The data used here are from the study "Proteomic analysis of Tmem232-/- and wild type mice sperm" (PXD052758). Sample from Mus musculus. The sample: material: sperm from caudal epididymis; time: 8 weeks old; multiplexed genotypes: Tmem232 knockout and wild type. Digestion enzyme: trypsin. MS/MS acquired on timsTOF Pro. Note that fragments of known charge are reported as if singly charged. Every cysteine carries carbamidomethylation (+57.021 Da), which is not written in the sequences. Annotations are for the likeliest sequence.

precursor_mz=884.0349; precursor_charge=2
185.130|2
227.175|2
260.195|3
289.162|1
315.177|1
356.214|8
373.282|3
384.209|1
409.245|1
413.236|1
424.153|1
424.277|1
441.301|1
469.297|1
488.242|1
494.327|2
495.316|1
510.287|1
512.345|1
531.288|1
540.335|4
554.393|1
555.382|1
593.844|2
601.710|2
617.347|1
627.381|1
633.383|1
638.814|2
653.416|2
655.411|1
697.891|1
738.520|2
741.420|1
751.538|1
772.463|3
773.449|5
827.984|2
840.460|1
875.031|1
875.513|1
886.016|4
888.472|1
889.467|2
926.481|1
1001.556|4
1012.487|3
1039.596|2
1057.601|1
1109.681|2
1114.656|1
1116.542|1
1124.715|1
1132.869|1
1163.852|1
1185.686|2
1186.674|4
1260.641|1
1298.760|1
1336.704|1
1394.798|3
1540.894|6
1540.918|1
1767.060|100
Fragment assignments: 260.20 = y2 +LK, 373.28 = y3 +I, 617.35 = y5 +ED, 773.45 = y6 +R, 888.47 = y7 +D, 1001.56 = y8 +L, 1114.66 = y9 +L, 1185.69 = y10 +A, 1298.76 = y11 +L, 1540.89 = y13 +EL, 227.18 = b2 +LL, 356.21 = b3 +E, 469.30 = b4 +L, 653.42 = b6 +LA, 1394.80 = b12, 697.89 = b12^2, 875.03 = p-H2O^2, 875.51 = p-NH3^2, 1767.06 = p, 413.24 = internal ALLD
Sequence: LLELLALLDREDILK
Est. probability: 0.99
Lower-ranked matches: nothing close
Modifications: none
Mass error: -0.1 ppm
Explained intensity: 69%
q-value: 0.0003
Taxon: Mus musculus
Precursor neutral mass: 1766.055 Da